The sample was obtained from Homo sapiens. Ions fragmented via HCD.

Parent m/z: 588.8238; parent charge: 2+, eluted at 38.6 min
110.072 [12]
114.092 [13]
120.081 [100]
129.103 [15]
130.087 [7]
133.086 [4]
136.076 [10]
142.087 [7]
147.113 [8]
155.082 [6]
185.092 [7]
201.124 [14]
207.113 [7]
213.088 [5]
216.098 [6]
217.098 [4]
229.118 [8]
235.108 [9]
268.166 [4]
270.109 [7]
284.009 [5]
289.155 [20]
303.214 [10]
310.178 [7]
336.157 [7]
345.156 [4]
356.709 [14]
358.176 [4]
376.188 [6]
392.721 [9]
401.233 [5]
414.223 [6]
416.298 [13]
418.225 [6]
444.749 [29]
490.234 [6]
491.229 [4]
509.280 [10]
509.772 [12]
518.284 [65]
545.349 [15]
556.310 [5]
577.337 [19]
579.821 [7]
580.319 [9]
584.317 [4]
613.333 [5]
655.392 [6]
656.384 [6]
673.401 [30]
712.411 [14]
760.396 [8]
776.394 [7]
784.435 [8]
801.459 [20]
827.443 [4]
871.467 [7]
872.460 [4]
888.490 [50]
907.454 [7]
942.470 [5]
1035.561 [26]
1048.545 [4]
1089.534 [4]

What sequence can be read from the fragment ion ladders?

Precursor neutral mass is 1175.633 Da (m/z 588.8238, charge state 2+).

The y ladder begins at 19.018 (water plus a proton) and is read from the C-terminus:
y1 147.113: +128.095 = K
y2 303.214: +156.101 = R
y3 416.298: +113.084 = L/I
y5 673.401: +257.103 = maybe A + W, or C(+57.02) + P, or E + Q; order not shown
y6 801.459: +128.058 = Q
y7 888.490: +87.031 = S
y8 1035.561: +147.071 = F
Taking the last y ion from MH+ leaves 141.08 = V with the terminal +42.01

Reading the b ions from the N-terminus, with a proton (1.007) as the start:
b1 142.087: +141.080 = V with the terminal +42.01
b2 289.155: +147.068 = F
b3 376.188: +87.033 = S

Reading, N- to C-terminus: [Acetyl]-VFSQ(257.103 Da)LRK (unresolved stretches are given as masses). Any L could be I.

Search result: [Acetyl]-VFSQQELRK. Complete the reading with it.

Gap 257.103 -> QE (257.101)
The peptide's calculated mass is 1175.630 Da.

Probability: 99%
Peak labels: 147.113 -> y(1), 303.214 -> y(2), 416.298 -> y(3), 673.401 -> y(5), 801.459 -> y(6), 401.233 -> y(6)^2, 888.490 -> y(7), 444.749 -> y(7)^2, 1035.561 -> y(8), 518.284 -> y(8)^2, 142.087 -> b(1), 289.155 -> b(2), 376.188 -> b(3), 129.103 -> y(1)-18, 130.087 -> y(1)-17, 655.392 -> y(5)-18, 784.435 -> y(6)-17, 392.721 -> y(6)-17^2, 871.467 -> y(7)-17, 509.280 -> y(8)-18^2, 509.772 -> y(8)-17^2, 358.176 -> b(3)-18, 114.092 -> a(1), 579.821 -> precursor-18^2, 207.113 -> int FS-28, 216.098 -> int SQ, 217.098 -> int FS-18, 235.108 -> int FS, 491.229 -> int FSQQ, 120.081 -> immonium F, 580.319 -> precursor-18^2 13C